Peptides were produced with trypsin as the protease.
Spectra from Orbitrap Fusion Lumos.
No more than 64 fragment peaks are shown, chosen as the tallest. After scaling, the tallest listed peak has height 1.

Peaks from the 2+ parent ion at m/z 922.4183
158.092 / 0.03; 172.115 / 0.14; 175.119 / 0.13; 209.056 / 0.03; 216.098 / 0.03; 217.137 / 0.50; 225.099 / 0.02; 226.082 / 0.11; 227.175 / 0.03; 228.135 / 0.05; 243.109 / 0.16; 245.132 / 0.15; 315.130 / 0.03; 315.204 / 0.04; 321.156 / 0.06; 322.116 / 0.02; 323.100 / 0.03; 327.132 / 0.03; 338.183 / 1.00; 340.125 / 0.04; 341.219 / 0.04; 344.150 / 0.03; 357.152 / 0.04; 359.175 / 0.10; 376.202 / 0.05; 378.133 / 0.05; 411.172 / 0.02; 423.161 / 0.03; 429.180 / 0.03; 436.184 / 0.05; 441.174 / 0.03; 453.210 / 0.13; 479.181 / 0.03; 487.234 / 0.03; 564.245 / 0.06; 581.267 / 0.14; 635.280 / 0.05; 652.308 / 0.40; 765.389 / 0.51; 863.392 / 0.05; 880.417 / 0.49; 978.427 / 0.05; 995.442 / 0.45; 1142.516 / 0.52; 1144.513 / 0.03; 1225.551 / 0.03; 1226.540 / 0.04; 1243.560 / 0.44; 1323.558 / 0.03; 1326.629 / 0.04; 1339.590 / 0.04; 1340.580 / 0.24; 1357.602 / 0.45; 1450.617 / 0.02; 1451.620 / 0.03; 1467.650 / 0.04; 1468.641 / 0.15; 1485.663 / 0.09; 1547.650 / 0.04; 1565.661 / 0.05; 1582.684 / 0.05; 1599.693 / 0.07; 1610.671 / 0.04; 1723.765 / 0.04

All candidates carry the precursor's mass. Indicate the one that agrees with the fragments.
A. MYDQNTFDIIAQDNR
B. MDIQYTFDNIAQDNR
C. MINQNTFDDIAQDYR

Selected: C, MINQNTFDDIAQDYR. Per candidate, the matched b and y ions number 1 for A, 1 for B and 16 for C.

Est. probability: 0.99
Fragment ions:
mz,ion
338.183,y2
1142.516,y9
765.389,y6
217.137,a2
880.417,y7
995.442,y8
1357.602,y11
1243.560,y10
652.308,y5
1340.580,y11-NH3
243.109,internal NQ
1468.641,y12-NH3
245.132,b2
581.267,y4
175.119,y1
453.210,y3
359.175,b3
1485.663,y12
1599.693,y13
321.156,y2-NH3
564.245,y4-NH3
378.133,internal FDD
436.184,y3-NH3
228.135,internal IN
635.280,y5-NH3
1582.684,y13-NH3
863.392,y7-NH3
357.152,internal NQN
1339.590,y11-H2O
1226.540,y10-NH3
1467.650,y12-H2O
479.181,internal TFDD
1225.551,y10-H2O
487.234,b4
158.092,y1-NH3
216.098,internal NT
315.130,internal AQD